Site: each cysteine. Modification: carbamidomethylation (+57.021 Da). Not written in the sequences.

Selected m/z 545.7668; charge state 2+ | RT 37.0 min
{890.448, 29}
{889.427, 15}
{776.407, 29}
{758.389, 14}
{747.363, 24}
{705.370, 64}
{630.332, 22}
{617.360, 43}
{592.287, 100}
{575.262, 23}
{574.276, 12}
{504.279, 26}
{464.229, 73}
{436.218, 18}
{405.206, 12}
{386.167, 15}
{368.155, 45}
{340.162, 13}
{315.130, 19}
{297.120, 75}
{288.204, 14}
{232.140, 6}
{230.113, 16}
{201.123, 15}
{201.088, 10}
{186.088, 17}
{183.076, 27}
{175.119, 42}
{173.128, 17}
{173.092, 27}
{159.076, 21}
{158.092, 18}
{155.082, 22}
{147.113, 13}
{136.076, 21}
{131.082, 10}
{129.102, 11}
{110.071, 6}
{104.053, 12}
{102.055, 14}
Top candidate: EANALQGTMR (99%)
Formula: C43H75N15O16S; Calculated monoisotopic mass: 1089.5237 Da; Precursor mass error: -4.3 ppm; Intensity explained: 68%; Backbone bonds with an ion: 6 of 9; Measured neutral mass: 1089.519 Da; Order not shown by the fragments: E1-A2, G7-M9
Marked peaks: 102.055 a(1), 104.053 imm. M, 131.082 internal GT-CO, 158.092 y(1)-NH3, 159.076 internal GT, 173.092 a(2), 175.119 y(1), 183.076 b(2)-H2O, 186.088 internal AN, 201.088 b(2), 297.120 b(3)-H2O, 315.130 b(3), 368.155 b(4)-H2O, 386.167 b(4), 464.229 y(4), 574.276 y(5)-H2O, 575.262 y(5)-NH3, 592.287 y(5), 705.370 y(6), 776.407 y(7), 890.448 y(8)

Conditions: Digest: trypsin. Mass spectrometer: Q Exactive HF. Fragmentation method: HCD.